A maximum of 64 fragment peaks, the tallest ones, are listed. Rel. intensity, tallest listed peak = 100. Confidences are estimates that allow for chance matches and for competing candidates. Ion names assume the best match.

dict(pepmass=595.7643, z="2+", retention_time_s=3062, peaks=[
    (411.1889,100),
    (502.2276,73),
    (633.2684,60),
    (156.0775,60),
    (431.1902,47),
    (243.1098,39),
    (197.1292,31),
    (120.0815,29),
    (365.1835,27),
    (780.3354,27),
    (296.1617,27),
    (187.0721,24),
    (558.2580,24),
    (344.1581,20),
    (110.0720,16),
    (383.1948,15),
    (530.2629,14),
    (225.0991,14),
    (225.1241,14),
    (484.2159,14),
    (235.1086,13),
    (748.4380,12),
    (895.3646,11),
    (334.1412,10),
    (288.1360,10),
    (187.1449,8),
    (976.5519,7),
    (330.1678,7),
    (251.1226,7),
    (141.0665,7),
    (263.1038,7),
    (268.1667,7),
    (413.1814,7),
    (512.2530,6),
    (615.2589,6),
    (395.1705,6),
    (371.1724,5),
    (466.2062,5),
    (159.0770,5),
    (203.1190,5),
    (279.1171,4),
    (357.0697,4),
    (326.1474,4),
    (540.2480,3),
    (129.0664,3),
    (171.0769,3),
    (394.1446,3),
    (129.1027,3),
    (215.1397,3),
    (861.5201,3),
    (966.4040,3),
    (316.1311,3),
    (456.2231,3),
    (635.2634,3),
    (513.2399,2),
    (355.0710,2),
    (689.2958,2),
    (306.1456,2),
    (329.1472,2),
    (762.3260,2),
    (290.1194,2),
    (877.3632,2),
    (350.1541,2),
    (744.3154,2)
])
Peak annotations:
- y1 +H, 156.0775
- y2 +S, 243.1098
- y3 +T, 344.1581
- y4 +S, 431.1902
- y5 +A, 502.2276
- y6 +M, 633.2684
- y7 +F, 780.3354
- y8 +D, 895.3646
- y9 +A, 966.4040
- y10 2+ +I, 540.2480
- b2 +(-17.03)-QI, 225.1241
- b3 +A, 296.1617
- b4 +D, 411.1889
- b5 +F, 558.2580
- b6 +M, 689.2958
- y2-H2O, 225.0991
- y3-H2O, 326.1474
- y4-H2O, 413.1814
- y5-H2O, 484.2159
- y6-H2O, 615.2589
- y7-H2O, 762.3260
- a2, 197.1292
- a3, 268.1667
- a4, 383.1948
- a5, 530.2629
- int(AS-H2O), 141.0665
- int(AS), 159.0770
- int(AD), 187.0721
- int(DF-CO), 235.1086
- int(FM-CO), 251.1226
- int(DF), 263.1038
- int(FM), 279.1171
- int(MAS), 290.1194
- int(ADF), 334.1412
- int(FMA), 350.1541
- int(DFM), 394.1446
- imm(H), 110.0720
- imm(F), 120.0815
Peptide call: (-17.03)-QIADFMASTSH (very high)
Mods: cyclisation to pyroglutamate on the N-terminus | Monoisotopic mass: 1189.5074 Da | Precursor mass error: +5.6 ppm | Protein match: Beta-adducin (ADD2, P35612) | Taxon: Homo sapiens | Order not shown by the fragments: none

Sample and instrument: Sample from Homo sapiens. Ion dissociation was performed by HCD.